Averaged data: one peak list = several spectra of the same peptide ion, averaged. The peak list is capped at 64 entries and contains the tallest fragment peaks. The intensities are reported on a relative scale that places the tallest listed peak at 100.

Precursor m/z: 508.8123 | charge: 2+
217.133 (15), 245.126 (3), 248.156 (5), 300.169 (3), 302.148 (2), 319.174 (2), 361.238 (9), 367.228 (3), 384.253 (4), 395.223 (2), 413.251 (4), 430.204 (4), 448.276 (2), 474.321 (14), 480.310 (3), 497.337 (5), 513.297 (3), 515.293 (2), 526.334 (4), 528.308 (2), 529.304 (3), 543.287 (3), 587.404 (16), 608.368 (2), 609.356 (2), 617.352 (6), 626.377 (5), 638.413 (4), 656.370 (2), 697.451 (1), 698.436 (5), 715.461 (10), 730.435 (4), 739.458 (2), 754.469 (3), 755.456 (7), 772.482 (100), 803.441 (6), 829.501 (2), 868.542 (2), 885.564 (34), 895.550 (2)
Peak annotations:
248.156 y2+
361.238 y3+
474.321 y4+
587.404 y5+
715.461 y6+
772.482 y7+
885.564 y8+
245.126 b2+
302.148 b3+
430.204 b4+
543.287 b5+
656.370 b6+
697.451 y6-H2O+
698.436 y6-NH3+
754.469 y7-H2O+
755.456 y7-NH3+
868.542 y8-NH3+
217.133 a2+
515.293 a5+
Suggested sequence: MLGQILITK
Estimated probability: 99%
Formula: C46H85N11O12S
Explained intensity: 76%
Order not fixed by the main ion series: T8-K9

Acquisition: The sample analysed here came from Zea mays. Tandem mass spectra were obtained by CID.